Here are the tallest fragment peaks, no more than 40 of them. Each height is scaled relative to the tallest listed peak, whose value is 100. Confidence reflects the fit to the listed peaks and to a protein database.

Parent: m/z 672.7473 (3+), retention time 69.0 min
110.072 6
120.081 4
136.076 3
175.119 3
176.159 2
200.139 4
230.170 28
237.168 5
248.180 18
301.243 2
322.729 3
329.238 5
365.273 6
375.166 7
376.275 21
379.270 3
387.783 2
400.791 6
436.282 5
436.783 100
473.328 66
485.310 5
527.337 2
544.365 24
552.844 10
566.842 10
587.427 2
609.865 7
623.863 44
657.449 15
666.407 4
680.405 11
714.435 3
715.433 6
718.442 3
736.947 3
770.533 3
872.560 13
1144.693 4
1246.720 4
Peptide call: (tmt)-K(tmt)GLDPYNILAPK(tmt)
Confidence: 0.99
Elemental formula: C86[13C]12H161N18[15N]3O23; Calculated mass: 2015.2388 Da; Share of listed intensity explained: 80%; Source protein: Cytochrome c oxidase subunit 5B, mitochondrial (ANKRD23, A0A3Q2HIK9); Protein positions: 54-65; Taxon: Equus caballus; Order taken from the database: none
Peak labels: 436.783 = b4^2, 473.328 = y2, 623.863 = b7^2, 230.170 = intact tag, 544.365 = y3, 376.275 = y1, 657.449 = y4, 872.560 = b4, 680.405 = b8^2, 566.842 = b6^2, 375.166 = internal PYN, 237.168 = y2^2, 485.310 = b5^2, 1246.720 = b7, 1144.693 = y8, 379.270 = b3^2, 770.533 = y5, 136.076 = imm(Y), 736.947 = b9^2, 322.729 = b2^2, 527.337 = y3-NH3, 587.427 = b1

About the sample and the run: Origin (species): Equus caballus. Sample details: strain: Warmblood; material: gluteus medius muscle; mixed groups: myofibrillar myopathy and control horses in one TMT10 set; extract: RIPA buffer protein extract, tryptic peptides. The protease used was trypsin. Instrument: Q Exactive HF.